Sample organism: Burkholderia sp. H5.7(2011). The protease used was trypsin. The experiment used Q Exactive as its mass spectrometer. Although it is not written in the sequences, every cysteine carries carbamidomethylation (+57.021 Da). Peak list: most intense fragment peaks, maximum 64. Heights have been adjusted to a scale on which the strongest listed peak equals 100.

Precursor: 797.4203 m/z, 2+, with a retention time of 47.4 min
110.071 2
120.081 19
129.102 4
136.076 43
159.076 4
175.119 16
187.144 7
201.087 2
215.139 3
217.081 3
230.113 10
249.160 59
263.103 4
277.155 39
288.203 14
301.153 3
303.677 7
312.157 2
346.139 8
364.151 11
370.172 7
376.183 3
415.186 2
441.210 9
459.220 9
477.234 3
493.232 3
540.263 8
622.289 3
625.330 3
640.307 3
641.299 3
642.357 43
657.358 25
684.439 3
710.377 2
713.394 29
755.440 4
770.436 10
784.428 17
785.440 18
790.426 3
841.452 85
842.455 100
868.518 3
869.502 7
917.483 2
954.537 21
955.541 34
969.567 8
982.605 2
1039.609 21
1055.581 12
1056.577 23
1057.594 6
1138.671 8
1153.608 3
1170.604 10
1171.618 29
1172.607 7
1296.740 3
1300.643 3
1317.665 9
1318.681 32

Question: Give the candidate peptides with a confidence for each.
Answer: YLFDTLGAAPQELR
Probability: 99%

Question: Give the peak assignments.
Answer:
175.119	y1
288.203	y2
642.357	y5
713.394	y6
784.428	y7
841.452	y8
954.537	y9
1055.581	y10
1170.604	y11
277.155	b2
625.330	y5-NH3
1300.643	y12-NH3
622.289	b5-H2O
249.160	a2
187.144	TL-CO internal
215.139	TL internal
217.081	DT internal
263.103	FD internal
346.139	FDT-H2O internal
364.151	FDT internal
477.234	LFDT internal
120.081	imm F
136.076	imm Y

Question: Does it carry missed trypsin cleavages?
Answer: It has none.